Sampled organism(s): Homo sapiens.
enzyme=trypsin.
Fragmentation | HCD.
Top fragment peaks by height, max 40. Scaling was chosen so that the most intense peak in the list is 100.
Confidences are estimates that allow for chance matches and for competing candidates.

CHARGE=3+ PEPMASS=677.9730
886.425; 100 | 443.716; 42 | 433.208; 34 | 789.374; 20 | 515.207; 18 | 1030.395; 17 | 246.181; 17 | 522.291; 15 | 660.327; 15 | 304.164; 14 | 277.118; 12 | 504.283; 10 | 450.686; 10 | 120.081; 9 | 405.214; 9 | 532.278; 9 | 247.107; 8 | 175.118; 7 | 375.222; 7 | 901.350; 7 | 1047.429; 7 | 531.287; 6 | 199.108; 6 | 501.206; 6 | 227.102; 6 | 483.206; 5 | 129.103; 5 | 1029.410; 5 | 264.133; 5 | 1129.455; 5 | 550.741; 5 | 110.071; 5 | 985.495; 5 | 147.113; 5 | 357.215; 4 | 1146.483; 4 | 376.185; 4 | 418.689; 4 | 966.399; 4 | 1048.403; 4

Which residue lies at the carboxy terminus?
Residue: arginine (R).

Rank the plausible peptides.
QYLNHM(ox)DEVPEENLER
Est. probability: 99%

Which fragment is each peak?
- 110.071: imm H
- 175.118: y1
- 199.108: int. PE-CO
- 227.102: int. PE
- 264.133: a2
- 304.164: y2
- 405.214: b3
- 443.716: y7^2+
- 450.686: b7-H2O^2+
- 515.207: b8-H2O^2+
- 531.287: y4
- 660.327: y5
- 789.374: y6
- 886.425: y7
- 901.350: b7-NH3
- 985.495: y8
- 1029.410: b8-H2O
- 1030.395: b8-NH3
- 1047.429: b8
- 1129.455: b9-NH3
- 1146.483: b9